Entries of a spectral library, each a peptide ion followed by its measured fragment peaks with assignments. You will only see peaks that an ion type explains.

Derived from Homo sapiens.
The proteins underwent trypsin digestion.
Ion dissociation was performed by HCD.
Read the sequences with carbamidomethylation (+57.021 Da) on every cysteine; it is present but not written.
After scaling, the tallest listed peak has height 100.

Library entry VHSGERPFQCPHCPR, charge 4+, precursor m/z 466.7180
(175.1189,9) y1
(237.1337,32) b2
(272.1707,12) y2
(432.2021,24) y3
(441.9503,100) y14⁴⁺
(442.1989,70) y14⁴⁺ isotope
(462.2147,9) precursor-H2O⁴⁺
(543.2465,86) y13³⁺
(569.2557,8) y4
(588.9232,7) y14³⁺
(666.3123,39) y5
(814.3638,9) y13²⁺
Match confidence: 99%

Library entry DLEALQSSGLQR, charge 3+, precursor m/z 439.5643
(101.0711,33) imm. Q
(102.0551,12) imm. E
(158.0921,7) y1-NH3
(175.1184,36) y1
(201.1228,100) a2
(229.1174,26) b2
(286.1499,11) y2-NH3
(303.1759,10) y2
(358.1593,15) b3
(429.1974,8) b4
(473.2819,18) y4
(560.3152,10) y5
(647.3439,14) y6
Match confidence: 99%